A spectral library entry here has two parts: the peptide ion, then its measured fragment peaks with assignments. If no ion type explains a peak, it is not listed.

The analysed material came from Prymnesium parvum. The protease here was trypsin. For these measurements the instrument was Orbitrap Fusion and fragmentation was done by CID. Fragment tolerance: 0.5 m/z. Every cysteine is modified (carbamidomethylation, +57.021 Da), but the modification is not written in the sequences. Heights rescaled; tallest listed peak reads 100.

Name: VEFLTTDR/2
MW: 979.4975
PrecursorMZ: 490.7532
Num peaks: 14
175.19 5 y1
201.17 21 a2
229.10 46 b2
290.13 3 y2
376.31 29 b3
391.25 11 y3
461.25 10 a4
481.70 20 precursor-H2O^2
572.36 2 b5-H2O
590.36 4 b5
605.33 20 y5
734.49 2 y6-H2O
752.46 100 y6
881.40 3 y7
Confidence in the match: 99%

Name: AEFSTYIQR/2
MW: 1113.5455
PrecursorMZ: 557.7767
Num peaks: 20
173.00 11 a2
175.14 12 y1
201.11 40 b2
303.19 29 y2
348.10 26 b3
416.23 31 y3
417.34 9 y3 iso1
435.17 24 b4
436.07 6 b4 iso1
457.70 49 y7^2
518.19 20 b5-H2O
536.25 18 b5
548.80 98 precursor-H2O^2
579.38 41 y4
680.38 34 y5
699.31 17 b6
767.45 65 y6
812.41 11 b7
914.49 100 y7
940.42 18 b8
Confidence in the match: 99%

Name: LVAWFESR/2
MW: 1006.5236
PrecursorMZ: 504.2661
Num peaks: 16
175.11 2 y1
185.23 22 a2
213.17 34 b2
262.15 5 y2
284.20 10 b3
391.22 7 y3
398.24 5 y6^2
442.36 6 a4
470.26 14 b4
495.17 7 precursor-H2O^2
538.27 26 y4
617.32 4 b5
724.35 19 y5
746.36 3 b6
795.36 100 y6
796.25 2 y6 iso1
Confidence in the match: 99%